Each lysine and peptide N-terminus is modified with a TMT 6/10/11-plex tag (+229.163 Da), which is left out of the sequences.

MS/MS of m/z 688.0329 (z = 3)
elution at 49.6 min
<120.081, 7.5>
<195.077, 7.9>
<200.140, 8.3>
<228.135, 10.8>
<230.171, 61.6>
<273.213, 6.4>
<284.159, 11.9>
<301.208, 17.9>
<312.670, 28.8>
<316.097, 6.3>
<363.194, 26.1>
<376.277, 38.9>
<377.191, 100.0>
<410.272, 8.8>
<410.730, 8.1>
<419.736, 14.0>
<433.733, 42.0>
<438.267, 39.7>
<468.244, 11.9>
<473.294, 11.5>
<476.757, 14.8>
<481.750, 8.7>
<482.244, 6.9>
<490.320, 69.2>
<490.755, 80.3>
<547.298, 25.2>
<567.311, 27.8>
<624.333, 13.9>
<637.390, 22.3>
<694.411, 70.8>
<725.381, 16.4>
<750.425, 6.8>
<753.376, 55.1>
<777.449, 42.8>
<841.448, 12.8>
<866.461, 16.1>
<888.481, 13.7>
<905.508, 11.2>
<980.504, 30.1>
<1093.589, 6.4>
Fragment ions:
y1 +K: 376.277
y2 +N: 490.320
y3 +F: 637.390
y4 +G: 694.411
y5 +M[+15.9949]: 841.448
b1 +A: 301.208
b2 +H: 438.267
b3 +E: 567.311
b3²⁺: 284.159
b4 +G: 624.333
b4²⁺: 312.670
b5 +E: 753.376
b5²⁺: 377.191
b6 +L: 866.461
b6²⁺: 433.733
b7 +N: 980.504
b7²⁺: 490.755
b8 +L: 1093.589
b8²⁺: 547.298
y2-NH3: 473.294
y5-CH4SO: 777.449
y6-CH4SO: 905.508
b7-H2O²⁺: 481.750
b7-NH3²⁺: 482.244
a1: 273.213
a2: 410.272
a5: 725.381
int. LN-CO: 200.140
int. LN: 228.135
imm F: 120.081
whole tag: 230.171
Best match: AHEGELNLQM[+15.9949]GFNK - 0.99
Modifications: oxidation on M10 | Elemental formula: C84[13C]8H146N22[15N]2O27S | Error: +2.4 ppm | Backbone bonds with an ion: 13 of 13 | Protein match: GH21596p (Dmel\CG5023, Q9I7J0) | Protein's organism: Drosophila melanogaster | Neutral mass: 2061.077 Da | Order not fixed by the main ion series: none

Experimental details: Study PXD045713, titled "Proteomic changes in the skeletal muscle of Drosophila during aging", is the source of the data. This sample is of Drosophila melanogaster origin. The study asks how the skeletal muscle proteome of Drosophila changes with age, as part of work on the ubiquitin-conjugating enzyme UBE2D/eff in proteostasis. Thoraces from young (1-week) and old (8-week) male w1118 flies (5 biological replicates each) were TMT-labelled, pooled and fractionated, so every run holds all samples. Experimental condition: run type: fraction series; strain: w1118; material: thorax (skeletal muscle), male; mixed conditions: age 1 week and 8 weeks; fraction: 15. Digestion: trypsin. Recorded with HCD fragmentation (instrument: Orbitrap Fusion).